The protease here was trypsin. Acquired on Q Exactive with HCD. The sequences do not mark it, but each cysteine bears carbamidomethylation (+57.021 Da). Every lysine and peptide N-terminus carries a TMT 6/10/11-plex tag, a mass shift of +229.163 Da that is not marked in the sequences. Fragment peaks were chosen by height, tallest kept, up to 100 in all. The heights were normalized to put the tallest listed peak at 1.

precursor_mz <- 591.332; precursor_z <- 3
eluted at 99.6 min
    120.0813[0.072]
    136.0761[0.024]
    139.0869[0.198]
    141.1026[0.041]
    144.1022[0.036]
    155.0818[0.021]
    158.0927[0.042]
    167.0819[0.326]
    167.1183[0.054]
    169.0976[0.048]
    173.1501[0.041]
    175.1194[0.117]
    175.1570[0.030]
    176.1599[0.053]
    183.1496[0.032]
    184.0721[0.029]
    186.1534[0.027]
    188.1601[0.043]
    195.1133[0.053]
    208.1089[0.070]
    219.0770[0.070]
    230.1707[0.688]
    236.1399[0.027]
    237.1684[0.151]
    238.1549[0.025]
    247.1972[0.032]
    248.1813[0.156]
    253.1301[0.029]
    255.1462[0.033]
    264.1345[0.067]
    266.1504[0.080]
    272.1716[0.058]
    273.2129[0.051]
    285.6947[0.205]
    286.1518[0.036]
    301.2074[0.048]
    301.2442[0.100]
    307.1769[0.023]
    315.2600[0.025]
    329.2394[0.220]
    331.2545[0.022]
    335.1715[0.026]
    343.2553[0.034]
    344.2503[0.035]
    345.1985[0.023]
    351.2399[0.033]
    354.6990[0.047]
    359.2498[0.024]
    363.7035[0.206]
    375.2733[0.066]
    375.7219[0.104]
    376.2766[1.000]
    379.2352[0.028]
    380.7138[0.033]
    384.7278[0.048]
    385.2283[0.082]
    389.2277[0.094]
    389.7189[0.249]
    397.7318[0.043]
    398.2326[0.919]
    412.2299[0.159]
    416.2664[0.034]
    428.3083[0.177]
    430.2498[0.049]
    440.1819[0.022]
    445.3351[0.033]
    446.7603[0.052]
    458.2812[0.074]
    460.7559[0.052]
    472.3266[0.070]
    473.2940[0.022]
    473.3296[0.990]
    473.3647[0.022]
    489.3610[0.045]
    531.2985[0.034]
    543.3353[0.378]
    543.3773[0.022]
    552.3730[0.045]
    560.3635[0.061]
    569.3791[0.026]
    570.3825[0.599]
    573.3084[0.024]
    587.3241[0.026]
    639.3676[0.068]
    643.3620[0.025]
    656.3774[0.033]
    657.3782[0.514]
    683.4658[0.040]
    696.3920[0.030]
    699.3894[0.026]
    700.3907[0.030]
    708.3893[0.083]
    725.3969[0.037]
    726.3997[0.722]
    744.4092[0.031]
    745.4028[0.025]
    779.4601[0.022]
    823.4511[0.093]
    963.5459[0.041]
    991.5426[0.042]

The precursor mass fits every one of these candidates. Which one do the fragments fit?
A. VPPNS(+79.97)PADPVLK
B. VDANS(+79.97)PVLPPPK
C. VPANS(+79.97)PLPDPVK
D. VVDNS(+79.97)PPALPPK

VVDNS(+79.97)PPALPPK (D). Count the b and y ions that match: 3 for A, 6 for B, 2 for C and 10 for D.

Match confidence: high
Identified fragments:
ion	m/z
int PA-CO	141.1026
int PP-CO	167.1183
int PA	169.0976
int PP	195.1133
tag ion	230.1707
y2 2+	237.1684
int PPA	266.1504
y3 2+	285.6947
a1	301.2442
b1	329.2394
y1-NH3	359.2498
y1	376.2766
int PPAL	379.2352
b2	428.3083
y2	473.3296
b3	543.3353
y3-H2O	552.3730
y3	570.3825
b4-H2O	639.3676
b4	657.3782
y4	683.4658
b5-H3PO4	726.3997
b6-H3PO4	823.4511
b8-H3PO4	991.5426